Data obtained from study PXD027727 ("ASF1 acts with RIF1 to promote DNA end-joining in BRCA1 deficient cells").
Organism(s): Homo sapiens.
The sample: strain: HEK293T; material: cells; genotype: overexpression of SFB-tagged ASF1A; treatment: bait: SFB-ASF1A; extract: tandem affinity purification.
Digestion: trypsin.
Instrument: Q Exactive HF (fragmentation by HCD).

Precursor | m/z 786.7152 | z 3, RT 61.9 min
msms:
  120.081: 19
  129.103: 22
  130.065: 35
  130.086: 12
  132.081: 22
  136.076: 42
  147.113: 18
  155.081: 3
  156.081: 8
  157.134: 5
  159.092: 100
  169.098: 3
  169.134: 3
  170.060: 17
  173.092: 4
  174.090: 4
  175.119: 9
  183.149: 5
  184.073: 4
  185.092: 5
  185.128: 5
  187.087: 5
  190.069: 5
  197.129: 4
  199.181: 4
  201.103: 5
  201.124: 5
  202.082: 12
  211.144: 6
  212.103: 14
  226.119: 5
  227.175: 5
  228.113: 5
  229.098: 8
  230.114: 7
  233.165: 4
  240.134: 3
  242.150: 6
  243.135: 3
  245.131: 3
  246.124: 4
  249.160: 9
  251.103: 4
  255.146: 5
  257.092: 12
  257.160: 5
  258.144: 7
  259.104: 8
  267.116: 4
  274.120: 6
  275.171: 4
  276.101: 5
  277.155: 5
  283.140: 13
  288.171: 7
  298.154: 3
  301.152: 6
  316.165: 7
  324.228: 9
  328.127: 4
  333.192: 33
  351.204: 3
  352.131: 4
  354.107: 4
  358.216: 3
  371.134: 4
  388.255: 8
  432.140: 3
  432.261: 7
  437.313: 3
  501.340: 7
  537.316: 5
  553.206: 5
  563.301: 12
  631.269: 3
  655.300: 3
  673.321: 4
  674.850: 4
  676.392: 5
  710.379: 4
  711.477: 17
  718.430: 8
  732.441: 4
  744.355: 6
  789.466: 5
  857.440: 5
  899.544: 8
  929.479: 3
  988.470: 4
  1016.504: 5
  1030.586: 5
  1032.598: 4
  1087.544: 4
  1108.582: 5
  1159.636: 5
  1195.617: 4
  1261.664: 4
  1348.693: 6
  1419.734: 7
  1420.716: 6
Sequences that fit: {"WSNSGMYLASGGDDKLIMVWK": 0.99}
Calculated monoisotopic mass: 2357.1184 Da
Error: +2.3 ppm
Matched intensity: 41%
Bond coverage: 11 of 20
Organism: Homo sapiens
Observed mass: 2357.124 Da
Stretches of unproven order: W1-S2, N3-L8, G11-D13, D14-K15
Explained peaks: y1-H2O+ at 129.10, y1-NH3+ at 130.09, imm Y at 136.08, y1+ at 147.11, imm W at 159.09, internal-SGG-H2O at 184.07, internal-SGG at 202.08, a2+ at 246.12, internal-NSG at 259.10, b2+ at 274.12, internal-SGM at 276.10, y2-NH3+ at 316.17, y2+ at 333.19, internal-GMY at 352.13, internal-LIM at 358.22, b3-NH3+ at 371.13, y3+ at 432.26, y4+ at 563.30, y12++ at 674.85, y5+ at 676.39, y6+ at 789.47, y8+ at 1032.60, y11+ at 1261.66, y12+ at 1348.69, y13+ at 1419.73
Likely interfering peptide: GATALEMGMPLLLQK (2+, m/z 786.93): b3+ at 230.11, y2+ at 275.17, b4+ at 301.15, y3+ at 388.26, y4+ at 501.34, y6+ at 711.48, y8+ at 899.54, y9+ at 1030.59